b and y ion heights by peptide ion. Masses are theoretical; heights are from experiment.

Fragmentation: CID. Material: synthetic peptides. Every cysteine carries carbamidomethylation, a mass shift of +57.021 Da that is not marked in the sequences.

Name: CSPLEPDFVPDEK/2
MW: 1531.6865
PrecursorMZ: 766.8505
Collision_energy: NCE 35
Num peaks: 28
248.070 4 b2
276.155 5 y2
345.123 1 b3
391.182 1 y3
425.203 1 y7 2+
458.207 6 b4
473.729 1 y8 2+
488.235 51 y4
538.251 1 y9 2+
587.249 52 b5
587.304 52 y5
594.793 1 y10 2+
643.319 84 y11 2+
684.302 2 b6
686.835 1 y12 2+
734.372 8 y6
799.329 5 b7
849.399 1 y7
946.398 100 b8
946.452 100 y8
1045.466 40 b9
1075.494 11 y9
1142.519 1 b10
1188.578 1 y10
1257.546 7 b11
1285.631 23 y11
1372.663 1 y12
1386.588 4 b12

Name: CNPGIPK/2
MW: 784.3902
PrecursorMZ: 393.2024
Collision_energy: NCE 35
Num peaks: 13
147.113 3 y1
244.166 87 y2
256.166 3 y5 2+
275.081 42 b2
313.187 1 y6 2+
357.250 2 y3
372.134 2 b3
414.271 3 y4
429.155 5 b4
511.324 100 y5
542.239 58 b5
625.367 1 y6
639.292 2 b6

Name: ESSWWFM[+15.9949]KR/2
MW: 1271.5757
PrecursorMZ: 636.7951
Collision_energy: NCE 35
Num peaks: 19
217.082 2 b2
299.163 1 y4 2+
303.214 8 y2
304.114 5 b3
392.202 10 y5 2+
450.249 20 y3
485.242 34 y6 2+
490.193 5 b4
528.758 71 y7 2+
572.274 70 y8 2+
597.318 93 y4
676.273 6 b5
783.397 100 y5
823.341 2 b6
969.476 18 y6
970.376 9 b7
1056.508 8 y7
1098.471 3 b8
1143.540 1 y8

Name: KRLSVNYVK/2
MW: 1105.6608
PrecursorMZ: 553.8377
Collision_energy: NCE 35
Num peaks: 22
243.163 1 b4 2+
246.181 15 y2
262.147 1 y4 2+
285.203 9 b2
292.698 1 b5 2+
349.719 3 b6 2+
355.198 1 y6 2+
398.287 4 b3
409.245 18 y3
431.251 46 b7 2+
480.785 55 b8 2+
485.319 4 b4
489.790 46 y8 2+
523.287 11 y4
584.388 19 b5
622.356 2 y5
698.431 30 b6
709.388 5 y6
822.472 18 y7
861.494 52 b7
960.562 100 b8
978.573 11 y8

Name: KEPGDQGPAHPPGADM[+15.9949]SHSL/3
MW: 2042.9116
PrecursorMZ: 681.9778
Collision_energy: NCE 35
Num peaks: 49
219.134 1 y2
222.116 3 y4 2+
258.145 2 b2
353.147 1 y6 2+
355.198 1 b3
356.193 1 y3
388.666 1 y7 2+
405.193 2 b8 2+
412.219 1 b4
440.712 1 b9 2+
443.225 1 y4
465.703 2 y9 2+
509.241 11 b10 2+
514.229 44 y10 2+
527.246 9 b5
557.767 5 b11 2+
582.759 3 y11 2+
590.260 13 y5
606.294 1 b12 2+
618.277 1 y12 2+
655.305 1 b6
666.804 4 y13 2+
670.323 7 b14 2+
695.314 10 y14 2+
705.287 1 y6
712.326 1 b7
727.837 7 b15 2+
759.344 6 y15 2+
776.324 2 y7
801.354 1 b16 2+
809.379 1 b8
816.857 2 y16 2+
833.346 1 y8
844.870 5 b17 2+
845.368 5 y17 2+
880.416 3 b9
893.894 100 y18 2+
913.400 5 b18 2+
930.399 8 y9
956.916 1 b19 2+
958.416 9 y19 2+
1017.475 28 b10
1027.451 17 y10
1114.528 1 b11
1164.510 1 y11
1268.602 1 b13
1332.600 1 y13
1389.622 1 y14
1601.701 1 b16

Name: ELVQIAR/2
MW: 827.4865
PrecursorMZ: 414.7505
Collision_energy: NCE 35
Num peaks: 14
175.119 20 y1
243.134 11 b2
244.153 9 y4 2+
246.156 100 y2
293.687 39 y5 2+
342.202 5 b3
350.229 1 y6 2+
359.240 84 y3
470.261 9 b4
487.299 79 y4
583.345 3 b5
586.367 35 y5
654.382 2 b6
699.451 1 y6

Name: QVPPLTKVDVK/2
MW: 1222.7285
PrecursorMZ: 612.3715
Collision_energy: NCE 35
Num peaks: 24
228.134 10 b2
246.181 26 y2
325.187 1 b3
345.213 2 y6 2+
361.208 2 y3
422.240 1 b4
432.271 3 b8 2+
450.282 1 y8 2+
460.277 1 y4
489.785 7 b9 2+
498.808 100 y9 2+
535.324 3 b5
539.319 2 b10 2+
548.342 7 y10 2+
588.372 3 y5
689.419 7 y6
764.466 2 b7
802.503 1 y7
863.535 1 b8
899.556 3 y8
978.562 17 b9
996.609 54 y9
1077.630 4 b10
1095.677 1 y10

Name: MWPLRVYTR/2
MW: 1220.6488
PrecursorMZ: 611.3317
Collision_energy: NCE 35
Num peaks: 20
175.119 8 y1
276.167 56 y2
318.127 34 b2
342.686 6 b5 2+
392.220 5 b6 2+
404.245 5 y6 2+
415.180 5 b3
439.230 15 y3
452.772 100 y7 2+
524.276 23 b8 2+
528.264 15 b4
538.298 53 y4
545.811 47 y8 2+
684.365 24 b5
694.399 14 y5
783.433 13 b6
807.484 13 y6
904.536 39 y7
946.497 22 b7
1047.544 47 b8

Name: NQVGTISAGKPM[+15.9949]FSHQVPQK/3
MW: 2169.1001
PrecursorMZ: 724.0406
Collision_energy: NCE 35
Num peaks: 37
236.150 1 y4 2+
243.109 23 b2
275.171 1 y2
300.179 1 y5 2+
342.177 28 b3
368.709 2 y6 2+
372.224 13 y3
399.199 3 b4
412.225 1 y7 2+
471.293 3 y4
500.246 4 b5
527.288 1 b11 2+
559.277 1 y9 2+
599.351 2 y5
600.806 1 b12 2+
613.330 6 b6
671.850 6 y11 2+
674.340 3 b13 2+
700.361 39 y12 2+
700.362 39 b7
717.856 1 b14 2+
735.880 14 y13 2+
736.410 13 y6
771.400 2 b8
779.396 100 y14 2+
786.385 1 b15 2+
823.442 2 y7
828.421 2 b9
899.949 17 b17 2+
956.516 16 b10
970.510 4 y8
1028.536 1 y19 2+
1053.569 1 b11
1214.599 5 y10
1347.673 1 b13
1434.705 1 b14
1670.868 1 y15

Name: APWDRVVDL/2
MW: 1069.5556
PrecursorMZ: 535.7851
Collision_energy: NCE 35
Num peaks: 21
169.097 4 b2
247.129 23 y2
301.187 1 y5 2+
313.656 2 b5 2+
346.197 3 y3
355.176 4 b3
363.190 6 b6 2+
412.724 31 b7 2+
445.266 1 y4
451.740 16 y7 2+
470.203 100 b4
470.238 100 b8 2+
500.267 68 y8 2+
601.367 5 y5
626.305 4 b5
716.394 12 y6
725.373 15 b6
824.441 54 b7
902.473 22 y7
939.468 8 b8
999.526 1 y8